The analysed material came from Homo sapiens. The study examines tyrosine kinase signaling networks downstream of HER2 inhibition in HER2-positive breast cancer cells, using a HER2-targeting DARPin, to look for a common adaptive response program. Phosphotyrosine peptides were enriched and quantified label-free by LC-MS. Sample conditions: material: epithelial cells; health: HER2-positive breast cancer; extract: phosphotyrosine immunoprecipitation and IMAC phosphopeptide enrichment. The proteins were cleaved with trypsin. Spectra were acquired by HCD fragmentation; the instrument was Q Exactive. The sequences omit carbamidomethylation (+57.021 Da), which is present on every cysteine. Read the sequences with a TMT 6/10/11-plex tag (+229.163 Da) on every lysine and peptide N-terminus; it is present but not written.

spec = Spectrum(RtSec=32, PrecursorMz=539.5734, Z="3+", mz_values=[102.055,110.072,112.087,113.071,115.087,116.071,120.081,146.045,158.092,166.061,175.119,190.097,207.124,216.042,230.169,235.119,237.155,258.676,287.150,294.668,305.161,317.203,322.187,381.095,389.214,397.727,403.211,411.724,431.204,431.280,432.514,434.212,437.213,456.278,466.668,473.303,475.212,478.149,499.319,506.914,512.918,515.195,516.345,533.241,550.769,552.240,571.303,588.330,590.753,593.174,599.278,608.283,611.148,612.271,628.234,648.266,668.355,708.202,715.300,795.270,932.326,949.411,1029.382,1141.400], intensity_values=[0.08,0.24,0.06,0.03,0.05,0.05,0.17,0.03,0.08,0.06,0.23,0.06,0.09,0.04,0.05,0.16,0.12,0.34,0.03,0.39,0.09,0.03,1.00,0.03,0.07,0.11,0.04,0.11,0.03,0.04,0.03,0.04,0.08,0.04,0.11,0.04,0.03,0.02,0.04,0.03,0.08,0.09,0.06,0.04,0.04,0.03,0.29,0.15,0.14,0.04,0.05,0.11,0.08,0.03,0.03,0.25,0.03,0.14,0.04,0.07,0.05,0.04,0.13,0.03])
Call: SRDPHY[Phospho]DDFR (prob. 99%)
Mods: phosphorylation on Y6; Formula: C64[13C]4H99N19[15N]O24P; Theoretical neutral mass: 1615.6983 Da; Explained intensity: 75%; Bonds covered: 9 of 9; Precursor neutral mass: 1615.698 Da; Stretches of unproven order: none
Ions assigned:
m/z 110.072: Imm-H
m/z 112.087: Imm-R-NH3
m/z 120.081: Imm-F
m/z 158.092: y1-NH3
m/z 175.119: y1
m/z 207.124: int. PH-CO
m/z 216.042: Imm-Y(ph)
m/z 230.169: tag ion
m/z 235.119: int. PH
m/z 237.155: b2 2+
m/z 294.668: b3 2+
m/z 305.161: y2-NH3
m/z 317.203: b1
m/z 322.187: y2
m/z 381.095: int. HY[Phospho]
m/z 403.211: b5-NH3 2+
m/z 411.724: b5 2+
m/z 437.213: y3
m/z 456.278: b2-NH3
m/z 466.668: y6 2+
m/z 473.303: b2
m/z 478.149: int. PHY[Phospho]
m/z 506.914: precursor-H3PO4 3+
m/z 515.195: y7 2+
m/z 533.241: b6 2+
m/z 552.240: y4
m/z 571.303: b3-NH3
m/z 588.330: b3
m/z 590.753: b7 2+
m/z 593.174: int. DPHY[Phospho]
m/z 611.148: int. HY[Phospho]DD
m/z 648.266: b8 2+
m/z 668.355: b4-NH3
m/z 708.202: int. PHY[Phospho]DD
m/z 795.270: y5
m/z 932.326: y6
m/z 1029.382: y7